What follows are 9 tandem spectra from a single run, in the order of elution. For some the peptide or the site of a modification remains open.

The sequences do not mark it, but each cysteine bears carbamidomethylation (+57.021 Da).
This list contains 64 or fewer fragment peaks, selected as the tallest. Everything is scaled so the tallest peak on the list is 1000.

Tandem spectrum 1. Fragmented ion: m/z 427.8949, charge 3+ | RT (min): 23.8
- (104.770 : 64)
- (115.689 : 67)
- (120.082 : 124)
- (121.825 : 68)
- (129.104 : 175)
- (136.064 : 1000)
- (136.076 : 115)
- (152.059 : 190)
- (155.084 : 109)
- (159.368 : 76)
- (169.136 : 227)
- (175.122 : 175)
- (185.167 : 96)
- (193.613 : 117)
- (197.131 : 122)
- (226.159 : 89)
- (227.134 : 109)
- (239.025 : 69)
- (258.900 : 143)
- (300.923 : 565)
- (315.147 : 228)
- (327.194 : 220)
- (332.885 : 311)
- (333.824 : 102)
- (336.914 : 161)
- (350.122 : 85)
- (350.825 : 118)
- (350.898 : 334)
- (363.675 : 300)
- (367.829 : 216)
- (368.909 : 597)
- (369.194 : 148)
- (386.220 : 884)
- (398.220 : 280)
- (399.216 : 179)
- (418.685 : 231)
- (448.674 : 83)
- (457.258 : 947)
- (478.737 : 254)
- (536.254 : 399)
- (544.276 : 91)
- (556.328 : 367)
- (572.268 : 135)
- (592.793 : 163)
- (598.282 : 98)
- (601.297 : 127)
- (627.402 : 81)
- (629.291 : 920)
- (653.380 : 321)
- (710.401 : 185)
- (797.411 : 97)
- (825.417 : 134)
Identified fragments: no ion series assigned
Best candidate: not identified

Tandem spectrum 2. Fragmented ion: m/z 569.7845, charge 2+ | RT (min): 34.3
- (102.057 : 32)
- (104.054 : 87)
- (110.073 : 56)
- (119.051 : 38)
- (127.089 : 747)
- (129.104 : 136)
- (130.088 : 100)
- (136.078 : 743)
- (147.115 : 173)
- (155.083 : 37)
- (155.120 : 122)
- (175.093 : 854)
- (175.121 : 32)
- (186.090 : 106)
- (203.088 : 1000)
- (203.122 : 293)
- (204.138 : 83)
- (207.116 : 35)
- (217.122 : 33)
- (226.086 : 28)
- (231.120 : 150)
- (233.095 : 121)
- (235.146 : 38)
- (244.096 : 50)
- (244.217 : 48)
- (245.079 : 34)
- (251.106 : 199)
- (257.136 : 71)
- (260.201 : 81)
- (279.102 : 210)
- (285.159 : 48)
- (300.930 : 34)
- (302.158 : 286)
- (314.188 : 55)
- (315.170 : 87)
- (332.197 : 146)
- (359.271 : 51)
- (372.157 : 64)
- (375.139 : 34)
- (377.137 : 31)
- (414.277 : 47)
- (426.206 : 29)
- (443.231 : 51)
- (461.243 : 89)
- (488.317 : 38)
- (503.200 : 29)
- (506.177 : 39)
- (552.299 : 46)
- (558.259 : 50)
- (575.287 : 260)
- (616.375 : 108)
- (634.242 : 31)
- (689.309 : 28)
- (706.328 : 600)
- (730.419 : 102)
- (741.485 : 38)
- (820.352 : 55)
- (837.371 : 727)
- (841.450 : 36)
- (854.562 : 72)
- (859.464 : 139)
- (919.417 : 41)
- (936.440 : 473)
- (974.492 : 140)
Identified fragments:
Imm-E	102.057
y1-H2O	129.104
y1-NH3	130.088
Imm-Y	136.078
y1	147.115
a2	251.106
y2	260.201
b2	279.102
y3	359.271
internal ENGA	372.157
y4	488.317
y6	616.375
y7	730.419
y8-H2O	841.450
y8	859.464
y9	974.492
Best candidate: YDENGAEVLK picked at isotope +1
Estimated confidence: 0.99
Close rivals: nothing close
Modifications: none
Chemical formula: C49H76N12O19
Order taken from the database: G5-A6

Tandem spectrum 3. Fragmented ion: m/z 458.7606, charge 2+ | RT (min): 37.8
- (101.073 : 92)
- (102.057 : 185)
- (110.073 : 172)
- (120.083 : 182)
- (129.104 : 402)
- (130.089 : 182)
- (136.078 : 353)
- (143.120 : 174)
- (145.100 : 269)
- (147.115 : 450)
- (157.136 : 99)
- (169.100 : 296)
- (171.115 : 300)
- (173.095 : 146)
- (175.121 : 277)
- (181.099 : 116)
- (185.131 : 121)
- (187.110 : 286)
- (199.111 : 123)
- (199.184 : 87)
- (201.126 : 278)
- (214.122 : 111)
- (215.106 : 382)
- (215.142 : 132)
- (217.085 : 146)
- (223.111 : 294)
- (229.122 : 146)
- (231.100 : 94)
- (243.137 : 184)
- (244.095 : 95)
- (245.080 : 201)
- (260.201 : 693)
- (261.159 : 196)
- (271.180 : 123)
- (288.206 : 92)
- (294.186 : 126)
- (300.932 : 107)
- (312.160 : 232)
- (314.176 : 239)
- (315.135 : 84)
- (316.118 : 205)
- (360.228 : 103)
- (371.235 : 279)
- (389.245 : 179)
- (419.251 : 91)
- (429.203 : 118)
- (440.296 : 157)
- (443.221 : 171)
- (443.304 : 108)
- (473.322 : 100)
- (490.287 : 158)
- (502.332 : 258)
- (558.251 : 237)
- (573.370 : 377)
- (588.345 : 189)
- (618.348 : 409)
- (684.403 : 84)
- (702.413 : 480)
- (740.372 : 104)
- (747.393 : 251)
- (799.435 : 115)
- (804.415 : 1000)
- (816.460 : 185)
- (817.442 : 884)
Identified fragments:
Imm-E	102.057
y1-H2O	129.104
y1-NH3	130.089
y1	147.115
a2	187.110
b2	215.106
y2	260.201
internal EAL	314.176
internal N[Deamidated]EA	316.118
y3-H2O	371.235
y3	389.245
internal N[Deamidated]EAL	429.203
internal EALE	443.221
y4	502.332
y5	573.370
y6-H2O	684.403
y6	702.413
y7-H2O	799.435
y7	817.442
Best candidate: VN[Deamidated]EALEIK
Estimated confidence: 0.98
Close rivals: nothing close
Modifications: deamidation on N2
Chemical formula: C40H69N9O15
Protein's organism: Brochothrix thermosphacta
Order taken from the database: none

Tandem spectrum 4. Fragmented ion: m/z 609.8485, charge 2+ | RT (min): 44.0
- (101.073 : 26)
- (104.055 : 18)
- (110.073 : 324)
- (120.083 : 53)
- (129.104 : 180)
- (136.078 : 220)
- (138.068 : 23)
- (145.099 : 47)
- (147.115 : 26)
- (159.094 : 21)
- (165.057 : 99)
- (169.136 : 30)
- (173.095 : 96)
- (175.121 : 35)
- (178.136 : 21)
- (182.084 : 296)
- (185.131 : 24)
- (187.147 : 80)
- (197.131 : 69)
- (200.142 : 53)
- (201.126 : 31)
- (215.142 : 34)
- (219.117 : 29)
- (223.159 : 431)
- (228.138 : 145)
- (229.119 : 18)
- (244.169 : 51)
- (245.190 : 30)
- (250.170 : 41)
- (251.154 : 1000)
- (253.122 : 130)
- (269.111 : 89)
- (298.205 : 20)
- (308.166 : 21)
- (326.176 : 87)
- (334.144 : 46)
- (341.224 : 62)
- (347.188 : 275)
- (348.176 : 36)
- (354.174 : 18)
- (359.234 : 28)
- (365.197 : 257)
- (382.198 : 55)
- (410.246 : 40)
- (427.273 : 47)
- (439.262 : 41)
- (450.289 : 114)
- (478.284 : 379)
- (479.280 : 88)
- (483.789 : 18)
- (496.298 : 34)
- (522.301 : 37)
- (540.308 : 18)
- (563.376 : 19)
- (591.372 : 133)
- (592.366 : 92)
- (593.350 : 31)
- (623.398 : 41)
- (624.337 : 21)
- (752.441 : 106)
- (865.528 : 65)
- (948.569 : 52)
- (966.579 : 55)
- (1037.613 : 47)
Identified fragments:
Imm-Q	101.073
Imm-Y	136.078
y1	182.084
y2	253.122
y3	354.174
b4-NH3	410.246
b4	427.273
b9 2+	483.789
b6	623.398
b7	752.441
b8	865.528
b9-H2O	948.569
b9	966.579
b10	1037.613
Best candidate: KIGQPVEITAY
Estimated confidence: 0.99
Close rivals: nothing close
Modifications: none
Chemical formula: C56H91N13O17
Protein's organism: Brochothrix thermosphacta
Order taken from the database: K1-Q4, P5-V6

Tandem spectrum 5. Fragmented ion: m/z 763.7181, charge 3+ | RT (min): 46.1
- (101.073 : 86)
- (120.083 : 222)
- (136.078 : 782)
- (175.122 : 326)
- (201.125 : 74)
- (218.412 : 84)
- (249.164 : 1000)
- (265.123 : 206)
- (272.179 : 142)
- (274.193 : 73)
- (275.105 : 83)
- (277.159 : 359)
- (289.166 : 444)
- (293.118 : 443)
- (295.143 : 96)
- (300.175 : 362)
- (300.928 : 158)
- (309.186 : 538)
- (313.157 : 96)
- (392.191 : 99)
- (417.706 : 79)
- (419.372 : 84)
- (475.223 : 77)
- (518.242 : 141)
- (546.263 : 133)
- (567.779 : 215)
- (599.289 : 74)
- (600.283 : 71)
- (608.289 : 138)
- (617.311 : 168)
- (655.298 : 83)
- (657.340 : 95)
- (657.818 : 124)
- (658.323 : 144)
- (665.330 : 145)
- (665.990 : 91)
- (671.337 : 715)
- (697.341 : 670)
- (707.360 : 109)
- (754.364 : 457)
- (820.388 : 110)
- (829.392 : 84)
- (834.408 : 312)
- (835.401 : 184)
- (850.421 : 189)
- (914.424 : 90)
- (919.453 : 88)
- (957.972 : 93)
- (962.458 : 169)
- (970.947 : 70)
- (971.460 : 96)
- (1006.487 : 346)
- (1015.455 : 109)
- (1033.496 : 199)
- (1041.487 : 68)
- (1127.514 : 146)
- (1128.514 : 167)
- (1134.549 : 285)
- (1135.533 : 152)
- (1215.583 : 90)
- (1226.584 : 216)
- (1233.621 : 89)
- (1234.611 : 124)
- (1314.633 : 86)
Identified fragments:
Imm-Q	101.073
Imm-F	120.083
Imm-Y	136.078
y1	175.122
internal EYV	392.191
y6 2+	417.706
y9 2+	567.779
y4	600.283
y10 2+	617.311
y5	697.341
y12-H2O 2+	754.364
y6	834.408
y7	962.458
y8	1033.496
y9	1134.549
y10	1233.621
Best candidate: TFKGSELEYVTAQHPFYDR picked at isotope +1
Estimated confidence: 0.90
Close rivals: nothing close
Modifications: none
Chemical formula: C105H150N26O32
Protein's organism: Brochothrix thermosphacta
Order taken from the database: T1-Y9, F16-D18

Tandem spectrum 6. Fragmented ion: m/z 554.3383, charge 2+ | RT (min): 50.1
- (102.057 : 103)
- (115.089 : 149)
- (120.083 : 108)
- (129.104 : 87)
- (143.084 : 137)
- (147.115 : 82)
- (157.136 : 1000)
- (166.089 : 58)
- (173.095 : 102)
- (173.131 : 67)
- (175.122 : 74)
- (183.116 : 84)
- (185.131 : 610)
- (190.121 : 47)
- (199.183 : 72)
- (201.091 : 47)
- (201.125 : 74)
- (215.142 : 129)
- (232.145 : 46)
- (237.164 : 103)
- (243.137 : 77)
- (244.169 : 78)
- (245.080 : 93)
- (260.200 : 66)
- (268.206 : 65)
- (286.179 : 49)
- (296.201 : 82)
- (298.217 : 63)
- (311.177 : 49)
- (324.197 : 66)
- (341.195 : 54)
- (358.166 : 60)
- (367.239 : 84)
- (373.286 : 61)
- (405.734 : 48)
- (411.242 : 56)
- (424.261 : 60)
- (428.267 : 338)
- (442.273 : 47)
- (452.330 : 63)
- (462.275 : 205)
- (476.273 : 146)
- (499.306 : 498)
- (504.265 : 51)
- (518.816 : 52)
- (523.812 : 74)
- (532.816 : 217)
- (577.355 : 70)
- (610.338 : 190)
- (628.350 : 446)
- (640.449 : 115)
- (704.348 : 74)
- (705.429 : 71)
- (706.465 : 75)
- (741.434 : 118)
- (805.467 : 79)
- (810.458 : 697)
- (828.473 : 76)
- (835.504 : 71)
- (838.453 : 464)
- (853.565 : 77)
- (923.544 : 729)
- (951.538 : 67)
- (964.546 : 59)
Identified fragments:
Imm-E	102.057
a2	157.136
internal EA-CO	173.095
y1	175.122
internal LS[Dehydrated]	183.116
b2	185.131
internal EA	201.091
internal LE-CO	215.142
y2	232.145
internal LE	243.137
internal ILS[Dehydrated]	296.201
b3	298.217
b4	367.239
y8 2+	405.734
y4-NH3	411.242
y4	428.267
y9 2+	462.275
y5	499.306
y10 2+	518.816
y6-H2O	610.338
y6	628.350
y7	741.434
y8	810.458
y9	923.544
Best candidate: AILS[Dehydrated]LEAPVGR
Estimated confidence: 0.90
Close rivals: nothing close
Modifications: dehydration on S4
Chemical formula: C50H86N14O14
Protein's organism: Brochothrix thermosphacta
Order taken from the database: P8-V9

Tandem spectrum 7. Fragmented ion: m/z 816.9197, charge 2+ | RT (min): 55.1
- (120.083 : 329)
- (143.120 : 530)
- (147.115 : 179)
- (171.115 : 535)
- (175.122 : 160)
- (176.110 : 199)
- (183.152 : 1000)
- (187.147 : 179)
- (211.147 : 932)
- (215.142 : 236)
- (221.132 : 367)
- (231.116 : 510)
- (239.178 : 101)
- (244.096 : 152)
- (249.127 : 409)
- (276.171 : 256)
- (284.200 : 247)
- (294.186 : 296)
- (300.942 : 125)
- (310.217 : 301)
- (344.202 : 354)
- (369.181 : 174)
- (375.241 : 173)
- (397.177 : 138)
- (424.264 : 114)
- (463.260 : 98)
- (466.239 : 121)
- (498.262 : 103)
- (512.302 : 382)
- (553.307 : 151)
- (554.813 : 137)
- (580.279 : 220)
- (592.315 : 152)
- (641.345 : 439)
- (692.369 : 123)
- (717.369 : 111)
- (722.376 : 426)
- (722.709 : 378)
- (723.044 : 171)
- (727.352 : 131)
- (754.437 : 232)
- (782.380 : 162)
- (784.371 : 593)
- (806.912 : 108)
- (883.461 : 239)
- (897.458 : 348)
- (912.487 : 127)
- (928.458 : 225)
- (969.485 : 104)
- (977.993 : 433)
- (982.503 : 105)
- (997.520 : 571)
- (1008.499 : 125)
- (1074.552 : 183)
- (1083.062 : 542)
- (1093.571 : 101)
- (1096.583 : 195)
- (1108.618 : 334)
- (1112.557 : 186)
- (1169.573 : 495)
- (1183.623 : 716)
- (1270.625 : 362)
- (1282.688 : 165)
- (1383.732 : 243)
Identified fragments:
Imm-F	120.083
y1	147.115
a2	221.132
b2-H2O	231.116
b2	249.127
y2	294.186
b3-H2O	344.202
b4	463.260
y4	466.239
y5	580.279
b7-H2O	717.369
y6	727.352
y7	784.371
y8	897.458
y9-NH3	1008.499
y10	1112.557
y11	1169.573
y12	1270.625
Best candidate: FTLTGSQLGFNGDFK picked at isotope +1
Estimated confidence: 0.99
Close rivals: nothing close
Modifications: none
Chemical formula: C75H110N18O23
Order taken from the database: F1-T2, S6-Q7, G12-D13

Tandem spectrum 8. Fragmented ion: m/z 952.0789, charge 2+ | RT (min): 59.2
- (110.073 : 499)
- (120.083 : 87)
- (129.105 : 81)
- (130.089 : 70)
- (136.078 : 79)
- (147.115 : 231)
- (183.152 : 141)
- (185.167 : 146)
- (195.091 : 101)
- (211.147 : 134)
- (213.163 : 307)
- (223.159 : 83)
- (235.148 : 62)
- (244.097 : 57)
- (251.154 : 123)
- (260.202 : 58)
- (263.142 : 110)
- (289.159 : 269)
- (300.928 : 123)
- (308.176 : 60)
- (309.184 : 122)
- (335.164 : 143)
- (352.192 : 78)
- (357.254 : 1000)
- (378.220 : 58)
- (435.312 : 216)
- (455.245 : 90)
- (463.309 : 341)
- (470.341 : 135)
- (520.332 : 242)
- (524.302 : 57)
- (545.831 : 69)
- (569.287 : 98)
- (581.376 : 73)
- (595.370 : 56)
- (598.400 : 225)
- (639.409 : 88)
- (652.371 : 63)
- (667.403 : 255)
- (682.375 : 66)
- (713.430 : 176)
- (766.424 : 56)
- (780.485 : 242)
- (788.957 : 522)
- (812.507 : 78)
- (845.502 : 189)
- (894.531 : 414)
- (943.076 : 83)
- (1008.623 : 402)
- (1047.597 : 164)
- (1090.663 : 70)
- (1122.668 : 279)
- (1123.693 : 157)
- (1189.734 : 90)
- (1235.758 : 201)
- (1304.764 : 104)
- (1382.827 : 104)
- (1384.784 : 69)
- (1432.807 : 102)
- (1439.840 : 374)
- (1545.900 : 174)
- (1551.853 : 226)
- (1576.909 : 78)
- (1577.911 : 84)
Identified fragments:
Imm-H	110.073
Imm-F	120.083
y1-H2O	129.105
y1-NH3	130.089
y1	147.115
internal LP-CO	183.152
a2	185.167
internal HG	195.091
internal LP	211.147
b2	213.163
internal IH-CO	223.159
internal DQ	244.097
internal IH	251.154
y2	260.202
internal IHG	308.176
y3	357.254
a4	435.312
internal IHGF	455.245
b4	463.309
y4	470.341
b5	520.332
b10 2+	545.831
y5-NH3	581.376
b11 2+	595.370
y5	598.400
a6	639.409
internal PVVDQL	652.371
b6	667.403
y6	713.430
b7	780.485
y14 2+	788.957
y15 2+	845.502
b8	894.531
y9	1008.623
b10	1090.663
y10	1122.668
b11	1189.734
y11	1235.758
b12	1304.764
y12	1382.827
b13	1432.807
y13	1439.840
b14	1545.900
y14	1576.909
y14 isotope	1577.911
Best candidate: LVIHGFLNPVVDQLPIK picked at isotope +1
Estimated confidence: 0.99
Close rivals: nothing close
Modifications: none
Chemical formula: C91H148N22O22
Protein's organism: Brochothrix thermosphacta
Order taken from the database: L1-V2, P9-V10

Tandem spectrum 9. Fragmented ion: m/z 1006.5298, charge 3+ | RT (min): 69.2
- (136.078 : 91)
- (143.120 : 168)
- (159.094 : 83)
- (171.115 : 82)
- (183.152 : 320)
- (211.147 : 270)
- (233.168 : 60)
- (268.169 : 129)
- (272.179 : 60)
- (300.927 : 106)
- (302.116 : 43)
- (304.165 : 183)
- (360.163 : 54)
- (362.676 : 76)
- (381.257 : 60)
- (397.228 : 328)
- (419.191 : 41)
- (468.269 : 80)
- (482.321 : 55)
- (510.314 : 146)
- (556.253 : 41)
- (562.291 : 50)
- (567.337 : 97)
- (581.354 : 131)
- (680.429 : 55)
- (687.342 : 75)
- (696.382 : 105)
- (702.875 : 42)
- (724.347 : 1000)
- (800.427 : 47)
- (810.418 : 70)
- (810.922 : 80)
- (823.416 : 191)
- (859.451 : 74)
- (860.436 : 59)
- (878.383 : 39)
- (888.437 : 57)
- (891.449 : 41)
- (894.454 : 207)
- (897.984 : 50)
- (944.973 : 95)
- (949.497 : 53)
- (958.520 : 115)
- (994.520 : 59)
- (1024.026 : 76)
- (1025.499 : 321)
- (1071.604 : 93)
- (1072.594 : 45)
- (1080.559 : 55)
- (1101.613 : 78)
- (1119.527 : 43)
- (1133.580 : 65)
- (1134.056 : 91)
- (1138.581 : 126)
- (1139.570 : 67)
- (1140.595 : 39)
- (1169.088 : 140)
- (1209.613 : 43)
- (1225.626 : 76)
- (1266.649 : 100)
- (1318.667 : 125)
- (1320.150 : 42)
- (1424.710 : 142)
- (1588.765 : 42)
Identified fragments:
Imm-Y	136.078
a2	143.120
Imm-W	159.094
b2	171.115
internal PI-CO	183.152
internal PI	211.147
b3	268.169
y2	304.165
y6 2+	362.676
b4	381.257
internal PIW	397.228
y3	419.191
internal PIWI	510.314
y4	556.253
b5	567.337
internal PIWIA	581.354
b6	680.429
internal PIWIAD	696.382
y6	724.347
y7	823.416
y17 2+	888.437
y8	894.454
y18 2+	944.973
y19 2+	994.520
y9	1025.499
y10	1138.581
y22 2+	1169.088
y11	1209.613
y23 2+	1225.626
y12	1266.649
y24 2+	1318.667
y14	1424.710
Best candidate: AVPIWIADYVLSTYGTGAIMAVPAHDER picked at isotope +1
Estimated confidence: 0.99
Close rivals: nothing close
Modifications: none
Chemical formula: C138H210N34O40S
Protein's organism: Brochothrix thermosphacta
Order taken from the database: A1-V2, A7-Y9, S12-Y14, G15-T16, P23-A24, E27-R28

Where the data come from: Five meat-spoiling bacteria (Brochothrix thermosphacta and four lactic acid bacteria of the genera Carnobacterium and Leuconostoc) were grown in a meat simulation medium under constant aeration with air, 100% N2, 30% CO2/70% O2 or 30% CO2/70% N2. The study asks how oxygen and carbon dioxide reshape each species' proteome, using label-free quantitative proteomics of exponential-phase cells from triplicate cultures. Enzyme: trypsin. Spectra were acquired by HCD fragmentation; the instrument was Q Exactive HF-X.